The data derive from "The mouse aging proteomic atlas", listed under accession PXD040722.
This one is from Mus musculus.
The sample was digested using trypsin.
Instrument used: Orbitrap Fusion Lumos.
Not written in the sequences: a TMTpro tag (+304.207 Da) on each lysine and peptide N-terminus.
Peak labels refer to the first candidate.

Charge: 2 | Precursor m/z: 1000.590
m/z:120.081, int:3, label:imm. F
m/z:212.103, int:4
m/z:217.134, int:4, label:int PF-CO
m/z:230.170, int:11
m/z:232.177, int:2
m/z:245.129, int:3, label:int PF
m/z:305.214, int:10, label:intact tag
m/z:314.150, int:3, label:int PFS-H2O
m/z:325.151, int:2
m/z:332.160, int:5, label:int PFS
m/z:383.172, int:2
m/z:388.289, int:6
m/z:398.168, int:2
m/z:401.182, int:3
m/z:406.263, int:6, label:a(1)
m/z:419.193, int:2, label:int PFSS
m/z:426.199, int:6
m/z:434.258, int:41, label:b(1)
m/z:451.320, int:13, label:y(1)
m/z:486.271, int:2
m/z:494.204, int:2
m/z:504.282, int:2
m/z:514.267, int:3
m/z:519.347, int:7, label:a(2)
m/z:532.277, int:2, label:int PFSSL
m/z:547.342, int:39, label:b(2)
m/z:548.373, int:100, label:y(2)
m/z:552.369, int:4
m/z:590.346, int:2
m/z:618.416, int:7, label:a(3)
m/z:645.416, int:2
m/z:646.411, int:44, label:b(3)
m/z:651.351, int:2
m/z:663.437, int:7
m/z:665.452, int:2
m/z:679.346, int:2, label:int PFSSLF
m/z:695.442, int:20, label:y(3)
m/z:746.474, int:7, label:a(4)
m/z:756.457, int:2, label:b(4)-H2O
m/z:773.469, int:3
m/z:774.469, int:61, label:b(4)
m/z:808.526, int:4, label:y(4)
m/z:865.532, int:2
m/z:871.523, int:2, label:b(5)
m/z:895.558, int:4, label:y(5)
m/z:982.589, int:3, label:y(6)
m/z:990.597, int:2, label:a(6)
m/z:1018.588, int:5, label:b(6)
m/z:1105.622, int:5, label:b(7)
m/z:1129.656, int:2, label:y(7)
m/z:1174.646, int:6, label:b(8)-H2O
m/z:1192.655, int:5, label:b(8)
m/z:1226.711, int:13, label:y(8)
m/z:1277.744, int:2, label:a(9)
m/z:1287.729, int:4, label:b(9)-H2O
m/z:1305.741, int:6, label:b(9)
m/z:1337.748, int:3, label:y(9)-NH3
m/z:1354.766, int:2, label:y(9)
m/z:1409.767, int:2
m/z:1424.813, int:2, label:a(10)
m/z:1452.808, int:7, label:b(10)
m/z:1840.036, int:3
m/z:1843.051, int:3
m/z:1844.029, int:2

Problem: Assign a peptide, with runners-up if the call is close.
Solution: ELVQPFSSLFPK - almost certain, 99%

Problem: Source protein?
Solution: Dipeptidyl peptidase 9 (Dpp9, Q8BVG4), residues 336 to 347.

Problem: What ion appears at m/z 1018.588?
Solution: The m/z 1018.588 peak is b(6), meaning the first 6 residues (ELVQPF), charge 1+.